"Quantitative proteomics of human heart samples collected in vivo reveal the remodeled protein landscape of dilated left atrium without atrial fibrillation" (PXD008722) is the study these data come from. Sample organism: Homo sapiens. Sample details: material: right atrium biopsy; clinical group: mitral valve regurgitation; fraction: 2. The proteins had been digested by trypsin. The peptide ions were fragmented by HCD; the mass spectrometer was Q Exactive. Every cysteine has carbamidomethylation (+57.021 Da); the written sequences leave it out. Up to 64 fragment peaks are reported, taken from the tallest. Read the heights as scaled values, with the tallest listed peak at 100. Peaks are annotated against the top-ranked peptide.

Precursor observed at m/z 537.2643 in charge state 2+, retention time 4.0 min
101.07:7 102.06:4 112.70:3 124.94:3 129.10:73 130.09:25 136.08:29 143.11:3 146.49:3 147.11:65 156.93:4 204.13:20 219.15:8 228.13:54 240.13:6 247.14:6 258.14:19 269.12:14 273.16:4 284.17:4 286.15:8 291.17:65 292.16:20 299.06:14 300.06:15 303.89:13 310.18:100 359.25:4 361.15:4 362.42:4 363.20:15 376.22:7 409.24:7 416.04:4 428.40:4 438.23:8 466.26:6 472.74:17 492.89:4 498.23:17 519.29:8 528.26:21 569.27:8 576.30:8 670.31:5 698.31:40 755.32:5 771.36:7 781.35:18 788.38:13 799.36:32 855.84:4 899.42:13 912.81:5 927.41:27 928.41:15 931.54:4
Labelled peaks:
147.11	y1
376.22	y3
576.30	y5
788.38	y7
472.74	y8 2+
286.15	b2
498.23	b4
569.27	b5
698.31	b6
799.36	b7
927.41	b8
129.10	y1-H2O
130.09	y1-NH3
258.14	y2-NH3
269.12	b2-NH3
781.35	b7-H2O
102.06	a1
670.31	a6
771.36	a7
899.42	a8
528.26	p-H2O 2+
101.07	imm. Q
Matches:
1. ERPDAETQK (99%)
Modifications: none | Chemical formula: C43H72N14O18 | Theoretical neutral mass: 1072.5149 Da | Precursor error: -0.8 ppm | Bonds covered: 7 of 8 | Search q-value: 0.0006 | Species: Homo sapiens | Measured neutral mass: 1072.514 Da